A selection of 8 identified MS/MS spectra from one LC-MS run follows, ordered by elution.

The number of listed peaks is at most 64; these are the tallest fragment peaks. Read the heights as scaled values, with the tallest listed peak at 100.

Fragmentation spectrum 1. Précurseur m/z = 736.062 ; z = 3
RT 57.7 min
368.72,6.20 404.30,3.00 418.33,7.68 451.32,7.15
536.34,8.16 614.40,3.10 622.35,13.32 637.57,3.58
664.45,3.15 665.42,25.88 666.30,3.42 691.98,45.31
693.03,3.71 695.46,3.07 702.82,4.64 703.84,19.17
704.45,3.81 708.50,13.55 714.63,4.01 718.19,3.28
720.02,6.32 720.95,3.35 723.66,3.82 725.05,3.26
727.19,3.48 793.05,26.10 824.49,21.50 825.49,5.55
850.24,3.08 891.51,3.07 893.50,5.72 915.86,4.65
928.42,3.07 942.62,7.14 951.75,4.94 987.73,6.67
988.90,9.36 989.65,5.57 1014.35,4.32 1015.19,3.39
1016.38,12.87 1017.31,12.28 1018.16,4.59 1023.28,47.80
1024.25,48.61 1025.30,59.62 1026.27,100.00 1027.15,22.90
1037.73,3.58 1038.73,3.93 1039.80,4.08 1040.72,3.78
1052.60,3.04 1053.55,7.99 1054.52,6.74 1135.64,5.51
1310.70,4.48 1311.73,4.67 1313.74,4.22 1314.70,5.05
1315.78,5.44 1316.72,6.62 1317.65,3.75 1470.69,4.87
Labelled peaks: 536.34 -> y6(2+); 1313.74 -> y8; 793.05 -> y11(2+); 622.35 -> b3; 893.50 -> b6; 1135.64 -> b8; 1470.69 -> b11; 1016.38 -> b13(2+); 891.51 -> y5-NH3; 1053.55 -> y6-H2O
Plausible peptides:
- [TMTpro]-AMDTLGIEYGDK[TMTpro]ER [90%]
Calculated mass: 2205.1597 Da
Matched intensity: 13%
Bond coverage: 5 of 13
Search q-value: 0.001

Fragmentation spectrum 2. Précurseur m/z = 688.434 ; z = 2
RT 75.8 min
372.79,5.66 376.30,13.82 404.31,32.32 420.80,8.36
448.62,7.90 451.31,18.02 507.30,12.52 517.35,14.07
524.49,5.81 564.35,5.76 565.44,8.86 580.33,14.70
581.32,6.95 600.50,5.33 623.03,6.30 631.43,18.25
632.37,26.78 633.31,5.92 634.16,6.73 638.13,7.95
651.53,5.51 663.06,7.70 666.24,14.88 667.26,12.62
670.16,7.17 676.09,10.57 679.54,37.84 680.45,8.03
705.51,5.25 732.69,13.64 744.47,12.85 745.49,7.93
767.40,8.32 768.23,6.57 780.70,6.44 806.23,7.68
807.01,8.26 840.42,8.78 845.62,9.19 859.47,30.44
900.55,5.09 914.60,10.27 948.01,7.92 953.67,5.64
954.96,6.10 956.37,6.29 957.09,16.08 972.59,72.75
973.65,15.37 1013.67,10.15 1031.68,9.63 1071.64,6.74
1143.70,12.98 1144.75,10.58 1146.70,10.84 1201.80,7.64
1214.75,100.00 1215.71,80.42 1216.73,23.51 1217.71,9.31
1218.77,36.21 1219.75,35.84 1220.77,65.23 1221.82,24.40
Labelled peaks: 632.37 -> y6; 859.47 -> y8; 972.59 -> y9; 404.31 -> b1; 517.35 -> b2; 631.43 -> b3; 744.47 -> b4; 845.62 -> b5; 1031.68 -> b7; 1144.75 -> b8; 1201.80 -> b9; 914.60 -> b6-H2O; 1013.67 -> b7-H2O; 376.30 -> a1; 679.54 -> precursor-H2O(2+); 633.31 -> y6 13C; 973.65 -> y9 13C
Plausible peptides:
- [TMTpro]-VINITSVLGR [99%]
Calculated mass: 1374.8519 Da
Matched intensity: 32%
Bond coverage: 8 of 9
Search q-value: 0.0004

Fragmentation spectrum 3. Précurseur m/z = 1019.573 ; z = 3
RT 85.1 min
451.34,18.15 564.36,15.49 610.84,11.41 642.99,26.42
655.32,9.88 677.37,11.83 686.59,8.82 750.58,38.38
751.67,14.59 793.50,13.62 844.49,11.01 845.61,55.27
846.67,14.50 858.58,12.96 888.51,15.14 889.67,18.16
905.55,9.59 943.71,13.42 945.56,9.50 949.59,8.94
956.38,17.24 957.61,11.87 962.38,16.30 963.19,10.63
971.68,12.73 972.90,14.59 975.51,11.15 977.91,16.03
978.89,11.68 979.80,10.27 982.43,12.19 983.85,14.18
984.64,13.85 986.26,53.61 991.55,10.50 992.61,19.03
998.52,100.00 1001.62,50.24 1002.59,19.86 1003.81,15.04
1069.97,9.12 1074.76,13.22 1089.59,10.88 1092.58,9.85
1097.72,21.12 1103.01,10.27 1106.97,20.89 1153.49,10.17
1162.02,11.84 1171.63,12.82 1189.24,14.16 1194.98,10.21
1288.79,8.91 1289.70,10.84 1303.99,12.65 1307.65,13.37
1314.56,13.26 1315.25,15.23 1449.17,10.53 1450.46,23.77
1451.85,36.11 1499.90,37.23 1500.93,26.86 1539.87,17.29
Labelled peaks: 451.34 -> y1; 564.36 -> y2; 845.61 -> y5; 1289.70 -> y9; 1499.90 -> y11; 750.58 -> y11(2+); 943.71 -> y15(2+); 1189.24 -> y19(2+); 793.50 -> b4; 1171.63 -> b7; 1303.99 -> b21(2+); 998.52 -> y16-H2O(2+); 1097.72 -> b17-H2O(2+); 846.67 -> y5 13C; 1500.93 -> y11 13C
Plausible peptides:
- [TMTpro]-M[Oxidation]LDLYSQISSVPIGYSHPALLK[TMTpro] [99%]
Calculated mass: 3055.6913 Da
Matched intensity: 35%
Bond coverage: 8 of 21
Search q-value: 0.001

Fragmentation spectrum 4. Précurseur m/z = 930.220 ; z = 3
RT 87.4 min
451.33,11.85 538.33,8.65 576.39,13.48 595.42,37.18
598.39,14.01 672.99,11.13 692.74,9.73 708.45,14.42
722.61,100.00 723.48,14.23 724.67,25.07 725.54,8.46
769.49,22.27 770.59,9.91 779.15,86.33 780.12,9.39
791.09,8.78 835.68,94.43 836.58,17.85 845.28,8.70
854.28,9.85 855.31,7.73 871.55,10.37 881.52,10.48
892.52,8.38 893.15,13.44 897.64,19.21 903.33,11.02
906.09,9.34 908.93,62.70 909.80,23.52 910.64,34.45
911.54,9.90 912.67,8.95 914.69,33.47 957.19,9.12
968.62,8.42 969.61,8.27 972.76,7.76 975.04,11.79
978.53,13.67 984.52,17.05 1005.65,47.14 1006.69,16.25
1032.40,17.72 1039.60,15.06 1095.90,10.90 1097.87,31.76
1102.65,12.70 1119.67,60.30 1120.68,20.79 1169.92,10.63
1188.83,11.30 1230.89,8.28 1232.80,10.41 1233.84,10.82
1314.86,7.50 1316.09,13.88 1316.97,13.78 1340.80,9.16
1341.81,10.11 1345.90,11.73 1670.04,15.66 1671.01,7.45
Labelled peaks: 451.33 -> y1; 538.33 -> y2; 595.42 -> y3; 708.45 -> y4; 1005.65 -> y7; 1119.67 -> y8; 1232.80 -> y9; 1345.90 -> y10; 972.76 -> y16(2+); 576.39 -> b3; 1102.65 -> b9; 672.99 -> b11(2+); 722.61 -> b12(2+); 779.15 -> b13(2+); 1670.04 -> b14; 835.68 -> b14(2+); 892.52 -> b15(2+); 984.52 -> b17(2+); 1097.87 -> b19(2+); 1169.92 -> b21(2+); 1006.69 -> y7 13C; 1120.68 -> y8 13C; 1671.01 -> b14 13C
Plausible peptides:
- [TMTpro]-ASIPATSAVQNVLINPSLIGSK[TMTpro] [99%]
Calculated mass: 2787.6355 Da
Matched intensity: 53%
Bond coverage: 13 of 21
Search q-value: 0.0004

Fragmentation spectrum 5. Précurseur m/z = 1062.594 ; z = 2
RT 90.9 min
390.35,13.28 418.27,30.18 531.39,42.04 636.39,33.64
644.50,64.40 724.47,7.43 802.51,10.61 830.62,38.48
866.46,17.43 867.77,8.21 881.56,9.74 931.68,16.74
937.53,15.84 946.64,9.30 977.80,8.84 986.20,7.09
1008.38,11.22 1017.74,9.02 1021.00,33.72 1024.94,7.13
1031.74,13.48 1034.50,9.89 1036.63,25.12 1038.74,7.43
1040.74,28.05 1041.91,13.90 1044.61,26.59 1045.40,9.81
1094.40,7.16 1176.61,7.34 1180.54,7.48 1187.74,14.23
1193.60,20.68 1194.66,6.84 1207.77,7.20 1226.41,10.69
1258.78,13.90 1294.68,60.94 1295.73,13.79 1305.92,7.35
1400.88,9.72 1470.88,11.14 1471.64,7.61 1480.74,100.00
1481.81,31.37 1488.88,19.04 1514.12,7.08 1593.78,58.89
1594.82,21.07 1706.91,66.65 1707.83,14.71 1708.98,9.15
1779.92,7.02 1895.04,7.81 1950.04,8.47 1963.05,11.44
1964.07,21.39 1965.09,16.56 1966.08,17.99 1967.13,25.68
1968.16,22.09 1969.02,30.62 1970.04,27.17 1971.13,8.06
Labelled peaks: 636.39 -> y6; 866.46 -> y8; 937.53 -> y9; 1193.60 -> y11; 1294.68 -> y12; 1480.74 -> y13; 1593.78 -> y14; 1706.91 -> y15; 418.27 -> b1; 531.39 -> b2; 644.50 -> b3; 830.62 -> b4; 931.68 -> b5; 1187.74 -> b7; 1258.78 -> b8; 1488.88 -> b10; 1708.98 -> b12; 1779.92 -> b13; 1950.04 -> b15; 1176.61 -> y11-NH3; 1470.88 -> b10-H2O; 390.35 -> a1; 802.51 -> a4; 1031.74 -> a6; 1194.66 -> y11 13C; 1295.73 -> y12 13C; 1481.81 -> y13 13C; 1594.82 -> y14 13C; 1707.83 -> y15 13C
Plausible peptides:
- [TMTpro]-LLLWTQQATEGYAGIR [99%]
Calculated mass: 2123.1700 Da
Matched intensity: 62%
Bond coverage: 11 of 15
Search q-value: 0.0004

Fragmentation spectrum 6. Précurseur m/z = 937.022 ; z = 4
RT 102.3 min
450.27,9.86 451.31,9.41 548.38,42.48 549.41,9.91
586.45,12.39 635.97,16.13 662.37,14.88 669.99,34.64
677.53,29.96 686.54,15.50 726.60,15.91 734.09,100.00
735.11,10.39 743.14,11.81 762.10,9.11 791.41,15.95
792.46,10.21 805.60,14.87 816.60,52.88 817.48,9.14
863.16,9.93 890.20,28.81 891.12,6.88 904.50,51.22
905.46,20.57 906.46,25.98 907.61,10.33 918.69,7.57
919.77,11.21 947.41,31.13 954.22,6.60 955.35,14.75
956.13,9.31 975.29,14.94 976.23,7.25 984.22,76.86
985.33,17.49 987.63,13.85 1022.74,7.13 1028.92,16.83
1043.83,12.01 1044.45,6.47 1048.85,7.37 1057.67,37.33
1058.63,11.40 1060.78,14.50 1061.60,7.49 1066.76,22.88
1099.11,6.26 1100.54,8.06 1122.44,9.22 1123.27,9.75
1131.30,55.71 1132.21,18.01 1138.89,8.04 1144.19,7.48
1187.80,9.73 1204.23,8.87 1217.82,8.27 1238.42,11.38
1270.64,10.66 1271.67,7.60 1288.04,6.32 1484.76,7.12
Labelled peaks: 451.31 -> y1; 548.38 -> y2; 662.37 -> y3; 906.46 -> y5; 669.99 -> y6(2+); 726.60 -> y7(2+); 762.10 -> y8(2+); 805.60 -> y9(2+); 863.16 -> y10(2+); 984.22 -> y13(2+); 1057.67 -> y14(2+); 1131.30 -> y15(2+); 1187.80 -> y16(2+); 1238.42 -> y17(2+); 1288.04 -> y18(2+); 904.50 -> b6; 1100.54 -> b8; 586.45 -> b9(2+); 1270.64 -> b10; 635.97 -> b10(2+); 686.54 -> b11(2+); 1484.76 -> b12; 816.60 -> b13(2+); 890.20 -> b14(2+); 918.69 -> b15(2+); 954.22 -> b16(2+); 1204.23 -> b21(2+); 791.41 -> y4 or b5; 549.41 -> y2 13C; 905.46 -> b6 13C; 907.61 -> y5 13C; 1271.67 -> b10 13C
Plausible peptides:
- [TMTpro]-GNSLDIPVAVTIFFGANDSALK[TMTpro]DENPK[TMTpro] [99%]
Calculated mass: 3744.0556 Da
Matched intensity: 58%
Bond coverage: 19 of 26
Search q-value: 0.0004

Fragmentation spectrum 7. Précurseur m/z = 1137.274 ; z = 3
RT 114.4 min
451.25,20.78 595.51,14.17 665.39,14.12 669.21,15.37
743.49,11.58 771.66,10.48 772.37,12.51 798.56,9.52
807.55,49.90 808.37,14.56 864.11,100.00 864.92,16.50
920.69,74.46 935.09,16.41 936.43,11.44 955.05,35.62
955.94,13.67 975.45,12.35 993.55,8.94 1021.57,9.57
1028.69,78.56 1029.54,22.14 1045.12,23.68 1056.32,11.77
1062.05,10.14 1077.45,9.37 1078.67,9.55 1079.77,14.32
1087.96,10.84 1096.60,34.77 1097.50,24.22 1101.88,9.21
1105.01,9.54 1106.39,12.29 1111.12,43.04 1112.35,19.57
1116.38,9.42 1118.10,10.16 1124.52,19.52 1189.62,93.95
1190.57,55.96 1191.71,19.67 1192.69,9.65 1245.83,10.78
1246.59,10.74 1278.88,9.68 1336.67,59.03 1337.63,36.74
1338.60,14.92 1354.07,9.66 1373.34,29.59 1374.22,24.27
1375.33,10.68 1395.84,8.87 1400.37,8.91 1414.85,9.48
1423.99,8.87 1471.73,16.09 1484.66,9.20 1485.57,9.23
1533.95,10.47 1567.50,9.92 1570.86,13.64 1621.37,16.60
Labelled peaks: 451.25 -> y1; 665.39 -> y3; 993.55 -> y6; 1189.62 -> y8; 595.51 -> y8(2+); 1336.67 -> y9; 1570.86 -> y11; 1395.84 -> y22(2+); 936.43 -> b6; 1096.60 -> b7; 1485.57 -> b10; 807.55 -> b12(2+); 864.11 -> b13(2+); 920.69 -> b14(2+); 1111.12 -> b17(2+); 1373.34 -> b22(2+); 1423.99 -> b23(2+); 975.45 -> y6-H2O; 798.56 -> b12-H2O(2+); 955.05 -> b15-H2O(2+); 1028.69 -> b16-H2O(2+); 1414.85 -> b23-H2O(2+); 1097.50 -> b7 13C; 1190.57 -> y8 13C; 1337.63 -> y9 13C
Plausible peptides:
- [TMTpro]-TTIANMC[Carbamidomethyl]PEYGAILSFFPVDNVTLK[TMTpro] [90%]
Calculated mass: 3408.7959 Da
Matched intensity: 63%
Bond coverage: 13 of 24
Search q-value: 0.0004

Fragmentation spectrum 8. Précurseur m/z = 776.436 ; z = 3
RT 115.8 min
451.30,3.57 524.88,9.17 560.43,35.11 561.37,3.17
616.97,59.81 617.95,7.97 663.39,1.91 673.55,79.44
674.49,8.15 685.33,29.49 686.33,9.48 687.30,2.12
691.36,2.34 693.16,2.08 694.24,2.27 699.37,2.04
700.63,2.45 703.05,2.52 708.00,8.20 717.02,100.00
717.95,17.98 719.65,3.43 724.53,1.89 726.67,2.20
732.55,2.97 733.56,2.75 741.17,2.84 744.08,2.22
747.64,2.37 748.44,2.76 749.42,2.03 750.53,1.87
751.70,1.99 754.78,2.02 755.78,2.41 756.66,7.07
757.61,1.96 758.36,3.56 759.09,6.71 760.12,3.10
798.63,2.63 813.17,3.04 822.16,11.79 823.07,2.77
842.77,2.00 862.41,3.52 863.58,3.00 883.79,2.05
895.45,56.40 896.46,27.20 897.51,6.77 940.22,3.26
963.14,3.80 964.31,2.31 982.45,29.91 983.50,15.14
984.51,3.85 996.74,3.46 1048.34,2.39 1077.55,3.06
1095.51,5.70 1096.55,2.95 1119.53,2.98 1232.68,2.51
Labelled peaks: 685.33 -> y7; 895.45 -> y9; 982.45 -> y10; 1095.51 -> y11; 862.41 -> b5; 524.88 -> b6(2+); 1119.53 -> b7; 560.43 -> b7(2+); 1232.68 -> b8; 616.97 -> b8(2+); 673.55 -> b9(2+); 717.02 -> b10(2+); 822.16 -> b12(2+); 708.00 -> b10-H2O(2+); 686.33 -> y7 13C; 896.46 -> y9 13C; 983.50 -> y10 13C; 1096.55 -> y11 13C
Plausible peptides:
- [TMTpro]-SVEELWALLSPLPGGALDR [99%]
Calculated mass: 2326.2857 Da
Matched intensity: 75%
Bond coverage: 7 of 18
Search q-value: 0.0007

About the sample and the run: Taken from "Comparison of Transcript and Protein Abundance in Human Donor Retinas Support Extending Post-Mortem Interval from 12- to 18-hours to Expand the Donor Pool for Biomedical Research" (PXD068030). The material is from Homo sapiens. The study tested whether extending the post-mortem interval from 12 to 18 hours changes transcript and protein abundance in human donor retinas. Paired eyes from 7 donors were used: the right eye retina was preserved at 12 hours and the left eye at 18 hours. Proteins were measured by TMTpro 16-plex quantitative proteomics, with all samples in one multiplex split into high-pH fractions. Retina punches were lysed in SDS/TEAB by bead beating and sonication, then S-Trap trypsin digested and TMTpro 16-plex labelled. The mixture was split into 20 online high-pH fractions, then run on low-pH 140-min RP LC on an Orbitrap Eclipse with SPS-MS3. Sample details: material: retina (macular punch inferior to fovea); mixed in multiplex: post-mortem interval 12 h and 18 h, 7 donors; fraction: high pH fraction 34% acetonitrile. Digested with trypsin. Peptides were fragmented with CID and the spectra were recorded on Orbitrap Eclipse. Fragment masses are of low resolution, good to about 0.5 m/z.